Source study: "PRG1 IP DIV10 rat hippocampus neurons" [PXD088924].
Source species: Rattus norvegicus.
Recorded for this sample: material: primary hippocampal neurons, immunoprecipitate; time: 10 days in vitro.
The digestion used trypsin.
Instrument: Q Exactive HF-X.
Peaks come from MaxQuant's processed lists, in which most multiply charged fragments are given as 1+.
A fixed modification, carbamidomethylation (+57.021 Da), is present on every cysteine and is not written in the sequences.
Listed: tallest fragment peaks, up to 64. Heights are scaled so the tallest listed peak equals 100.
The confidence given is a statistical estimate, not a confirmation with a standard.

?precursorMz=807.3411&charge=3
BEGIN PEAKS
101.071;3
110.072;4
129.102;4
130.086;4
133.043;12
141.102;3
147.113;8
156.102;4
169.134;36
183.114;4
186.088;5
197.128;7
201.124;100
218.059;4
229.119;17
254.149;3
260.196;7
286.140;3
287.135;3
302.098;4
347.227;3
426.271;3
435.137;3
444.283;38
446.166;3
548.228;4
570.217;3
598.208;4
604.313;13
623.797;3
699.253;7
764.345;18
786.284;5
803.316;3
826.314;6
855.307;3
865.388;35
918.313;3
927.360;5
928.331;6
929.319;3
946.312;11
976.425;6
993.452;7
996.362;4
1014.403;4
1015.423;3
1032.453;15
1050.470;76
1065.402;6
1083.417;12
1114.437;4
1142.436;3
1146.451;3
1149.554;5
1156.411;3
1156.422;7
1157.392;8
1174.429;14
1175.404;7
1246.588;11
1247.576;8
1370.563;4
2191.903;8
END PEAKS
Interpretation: DIGCDQHTSCPVGQTCCPSLK, almost certain, 99%
Calculated monoisotopic mass: 2419.0025 Da; Mass error: -0.4 ppm; Bond coverage: 17 of 20; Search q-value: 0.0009; Protein match: Progranulin (Grn, P23785); Position in protein: 438-458; Protein's organism: Rattus norvegicus; Neutral mass: 2419.001 Da; Cleavage: one end was not made by the enzyme
Identified fragments:
* 147.113 = y1
* 260.196 = y2
* 347.227 = y3
* 444.283 = y4
* 604.313 = y5
* 764.345 = y6
* 865.388 = y7
* 993.452 = y8
* 1050.470 = y9
* 1149.554 = y10
* 1246.588 = y11
* 623.797 = y11²⁺
* 2191.903 = y19
* 229.119 = b2
* 286.140 = b3
* 446.166 = b4
* 826.314 = b7
* 927.360 = b8
* 1014.403 = b9
* 1174.429 = b10
* 1370.563 = b12
* 129.102 = y1-H2O
* 130.086 = y1-NH3
* 426.271 = y4-H2O
* 976.425 = y8-NH3
* 1032.453 = y9-H2O
* 1156.411 = b10-H2O
* 1157.392 = b10-NH3
* 201.124 = a2
* 169.134 = PV-CO internal
* 186.088 = GQ internal
* 197.128 = PV internal
* 218.059 = GC internal
* 254.149 = PVG internal
* 287.135 = GQT internal
* 101.071 = imm Q
* 110.072 = imm H
* 133.043 = imm C(cam)